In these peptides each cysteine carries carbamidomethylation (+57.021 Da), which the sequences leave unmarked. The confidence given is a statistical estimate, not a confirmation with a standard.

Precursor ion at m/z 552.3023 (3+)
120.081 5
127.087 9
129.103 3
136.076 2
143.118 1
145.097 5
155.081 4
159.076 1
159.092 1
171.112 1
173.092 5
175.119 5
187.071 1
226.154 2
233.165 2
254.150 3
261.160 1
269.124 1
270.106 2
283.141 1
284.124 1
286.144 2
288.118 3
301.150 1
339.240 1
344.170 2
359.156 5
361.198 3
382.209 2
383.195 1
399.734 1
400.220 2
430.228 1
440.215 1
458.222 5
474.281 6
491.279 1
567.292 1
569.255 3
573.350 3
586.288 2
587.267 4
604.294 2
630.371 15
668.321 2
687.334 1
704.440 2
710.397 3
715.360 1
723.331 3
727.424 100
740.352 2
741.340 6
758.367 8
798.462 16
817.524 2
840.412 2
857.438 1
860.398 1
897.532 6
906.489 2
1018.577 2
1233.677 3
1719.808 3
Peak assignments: nothing assigned
Leading candidate: no peptide assigned

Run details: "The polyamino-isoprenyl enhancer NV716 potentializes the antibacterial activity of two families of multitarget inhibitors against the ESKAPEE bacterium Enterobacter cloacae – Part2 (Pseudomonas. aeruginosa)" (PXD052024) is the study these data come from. The sample comes from Pseudomonas aeruginosa BWHPSA046. The sample: strain: PAO1; material: total cell lysate; extract: streptavidin enrichment of desthiobiotin-clicked proteins. Cleaved with trypsin. The experiment used Q Exactive Plus as its mass spectrometer. Where isotope peaks gave a fragment's charge, it was converted to its singly charged m/z.